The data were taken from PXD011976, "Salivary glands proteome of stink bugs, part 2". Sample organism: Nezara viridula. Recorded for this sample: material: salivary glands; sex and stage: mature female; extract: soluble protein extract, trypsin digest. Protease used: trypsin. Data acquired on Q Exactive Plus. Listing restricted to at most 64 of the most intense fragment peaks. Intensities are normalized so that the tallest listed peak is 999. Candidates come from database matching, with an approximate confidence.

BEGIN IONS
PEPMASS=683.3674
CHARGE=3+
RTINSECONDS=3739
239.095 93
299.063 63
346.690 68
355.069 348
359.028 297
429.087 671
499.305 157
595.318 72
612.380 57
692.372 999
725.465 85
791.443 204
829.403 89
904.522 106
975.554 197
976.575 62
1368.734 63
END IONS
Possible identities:
* DSGSGLVAAAMIAIVPGYISR (90%)
Mods: none
Explained intensity: 48%
Backbone bonds with an ion: 6 of 20
Stretches of unproven order: D1-A10, M11-I12, G17-R21
Fragment annotation: 346.690: y6^2, 595.318: y5, 692.372: y6, 791.443: y7, 829.403: b10, 904.522: y8, 975.554: y9